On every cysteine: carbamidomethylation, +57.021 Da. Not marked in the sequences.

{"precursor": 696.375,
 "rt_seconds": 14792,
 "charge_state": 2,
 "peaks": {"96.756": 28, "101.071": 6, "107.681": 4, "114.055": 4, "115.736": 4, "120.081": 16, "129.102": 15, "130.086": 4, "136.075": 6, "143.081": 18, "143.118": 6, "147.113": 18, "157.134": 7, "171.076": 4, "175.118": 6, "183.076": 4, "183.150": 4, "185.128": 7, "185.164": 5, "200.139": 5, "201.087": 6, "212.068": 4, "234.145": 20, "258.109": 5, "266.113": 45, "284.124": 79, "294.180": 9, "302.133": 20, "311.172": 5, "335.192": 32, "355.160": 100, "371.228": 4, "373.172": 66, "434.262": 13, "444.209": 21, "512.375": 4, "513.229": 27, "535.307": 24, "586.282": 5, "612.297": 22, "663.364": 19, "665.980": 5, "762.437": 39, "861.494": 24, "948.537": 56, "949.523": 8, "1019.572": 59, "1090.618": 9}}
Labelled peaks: 147.113 [y1 +K], 234.145 [y2 +S], 335.192 [y3 +T], 434.262 [y4 +V], 535.307 [y5 +T], 663.364 [y6 +Q], 762.437 [y7 +V], 861.494 [y8 +V], 948.537 [y9 +S], 1019.572 [y10 +A], 1090.618 [y11 +A], 114.055 [b1 +[+42.0106]-A], 201.087 [b2 +S], 302.133 [b3 +T], 373.172 [b4 +A], 444.209 [b5 +A], 129.102 [y1-H2O], 130.086 [y1-NH3], 183.076 [b2-H2O], 284.124 [b3-H2O], 355.160 [b4-H2O], 513.229 [b6-H2O], 612.297 [b7-H2O], 143.081 [internal-AA], 101.071 [imm(Q)]
Top candidate: [+42.0106]-ASTAASVVQTVTSK, secure, 99%
Molecular formula: C58H102N16O23
Monoisotopic mass: 1390.7304 Da
Share of listed intensity explained: 78%
Cleavages seen: 13 of 13
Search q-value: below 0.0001
From protein: Aldehyde dehydrogenase domain-containing protein (TRIADDRAFT_23891, B3RW19)
Stretches of unproven order: none

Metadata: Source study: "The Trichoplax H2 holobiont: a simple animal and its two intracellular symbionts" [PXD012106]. The sample was prepared from Trichoplax sp. H2. Conditions of this sample: material: whole animals. The digest was prepared with trypsin. Instrument: Q Exactive (fragmentation by HCD).